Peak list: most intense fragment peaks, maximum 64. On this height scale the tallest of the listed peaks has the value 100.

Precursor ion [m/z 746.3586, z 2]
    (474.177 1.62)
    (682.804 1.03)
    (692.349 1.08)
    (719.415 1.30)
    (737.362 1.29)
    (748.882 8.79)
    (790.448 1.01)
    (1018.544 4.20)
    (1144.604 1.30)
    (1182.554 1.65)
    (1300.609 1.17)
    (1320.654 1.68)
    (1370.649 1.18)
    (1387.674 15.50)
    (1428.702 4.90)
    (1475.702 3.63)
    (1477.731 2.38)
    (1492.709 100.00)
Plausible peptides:
#1 GNMGNPMAK(hib)NLMK [very low, 35%]
Peak assignments:
474.18,b5
719.42,y5
737.36,precursor-H2O²⁺
790.45,y6
1018.54,y8
1320.65,y11

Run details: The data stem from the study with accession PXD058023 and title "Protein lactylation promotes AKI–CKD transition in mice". Biological source: Mus musculus. Experimental condition: material: kidney. Proteins were subjected to digestion with trypsin. Instrument for these spectra: timsTOF Pro. The software merged each recognised isotope cluster into one peak at charge 1.